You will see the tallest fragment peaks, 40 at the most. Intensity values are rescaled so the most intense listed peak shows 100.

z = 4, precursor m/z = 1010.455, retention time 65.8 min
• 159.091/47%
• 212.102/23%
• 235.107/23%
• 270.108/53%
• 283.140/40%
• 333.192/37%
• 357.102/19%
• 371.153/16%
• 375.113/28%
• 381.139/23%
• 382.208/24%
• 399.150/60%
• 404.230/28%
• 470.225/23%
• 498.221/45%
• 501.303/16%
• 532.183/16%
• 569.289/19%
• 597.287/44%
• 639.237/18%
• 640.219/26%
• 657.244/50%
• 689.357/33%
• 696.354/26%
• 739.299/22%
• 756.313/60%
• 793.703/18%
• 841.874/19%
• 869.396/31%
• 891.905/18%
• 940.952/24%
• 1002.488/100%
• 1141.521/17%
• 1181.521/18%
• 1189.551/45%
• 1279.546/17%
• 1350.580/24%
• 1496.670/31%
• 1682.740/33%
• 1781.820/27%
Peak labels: [(756.313, "b8+"), (399.150, "int. EPGD"), (270.108, "int. PGD"), (657.244, "b7+"), (159.091, "W immonium"), (498.221, "int. PGDEV"), (597.287, "int. PGDEVV"), (283.140, "int. PNA"), (333.192, "y2+"), (869.396, "b9+"), (375.113, "b4+"), (404.230, "y3+"), (640.219, "b7-NH3+"), (382.208, "int. PNAV"), (357.102, "b4-H2O+"), (639.237, "b7-H2O+")]
Peptide call: N[Deamidated]GSDPNAVINNGMDFEPGDEVVVWNENHPTNGDVAWK (prob. 0.55) / none of these (prob. 0.45)

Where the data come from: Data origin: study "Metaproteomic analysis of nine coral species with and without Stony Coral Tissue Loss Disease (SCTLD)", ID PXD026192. The sample: organism: Meandrina meandrites; material: coral nubbin (tissue with skeleton). Proteins were digested with trypsin. The mass spectrometer was Orbitrap Fusion Lumos.